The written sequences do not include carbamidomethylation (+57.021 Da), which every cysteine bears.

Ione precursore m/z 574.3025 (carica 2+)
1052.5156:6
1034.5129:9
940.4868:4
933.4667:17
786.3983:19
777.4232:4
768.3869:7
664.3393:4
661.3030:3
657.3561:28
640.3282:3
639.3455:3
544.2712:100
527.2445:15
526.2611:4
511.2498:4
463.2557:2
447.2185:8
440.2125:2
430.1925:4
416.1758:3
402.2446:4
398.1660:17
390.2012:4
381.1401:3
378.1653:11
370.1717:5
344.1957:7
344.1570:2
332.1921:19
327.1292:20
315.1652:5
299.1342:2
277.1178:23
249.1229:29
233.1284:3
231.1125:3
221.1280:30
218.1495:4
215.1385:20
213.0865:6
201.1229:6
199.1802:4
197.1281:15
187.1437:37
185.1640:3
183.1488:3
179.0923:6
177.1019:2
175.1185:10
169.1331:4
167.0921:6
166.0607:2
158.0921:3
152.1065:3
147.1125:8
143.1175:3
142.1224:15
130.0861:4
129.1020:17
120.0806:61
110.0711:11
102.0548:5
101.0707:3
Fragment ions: [(147.1125, "y1"), (218.1495, "y2"), (332.1921, "y3"), (447.2185, "y4"), (544.2712, "y5"), (657.3561, "y6"), (786.3983, "y7"), (933.4667, "y8"), (1034.5129, "y9"), (215.1385, "b2"), (129.1020, "y1-H2O"), (130.0861, "y1-NH3"), (201.1229, "y2-NH3"), (315.1652, "y3-NH3"), (430.1925, "y4-NH3"), (526.2611, "y5-H2O"), (527.2445, "y5-NH3"), (639.3455, "y6-H2O"), (640.3282, "y6-NH3"), (768.3869, "y7-H2O"), (197.1281, "b2-H2O"), (344.1957, "b3-H2O"), (187.1437, "a2"), (213.0865, "int. PD"), (221.1280, "int. TF-CO"), (231.1125, "int. TF-H2O"), (249.1229, "int. TF"), (277.1178, "int. FE"), (327.1292, "int. PDN"), (378.1653, "int. TFE"), (390.2012, "int. FEL"), (398.1660, "int. PDNA"), (440.2125, "int. LPDN"), (102.0548, "imm. E"), (120.0806, "imm. F")]
Best match: ITFELPDNAK (65%); or LTFELPDNAK (35%)
Leucine and isoleucine cannot be told apart here.
Measured neutral mass: 1146.590 Da

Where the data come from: The sample originates from Homo sapiens. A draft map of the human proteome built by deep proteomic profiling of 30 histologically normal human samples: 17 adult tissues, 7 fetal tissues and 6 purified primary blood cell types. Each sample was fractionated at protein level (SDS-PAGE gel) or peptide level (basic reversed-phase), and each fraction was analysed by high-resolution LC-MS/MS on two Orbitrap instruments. Recorded for this sample: clinical group: histologically normal; time: fetal; material: placenta; extract: SDS-PAGE gel protein fractionation; method: gel fractionation, LTQ Orbitrap Velos; fraction: 20. Precursors were fragmented using HCD.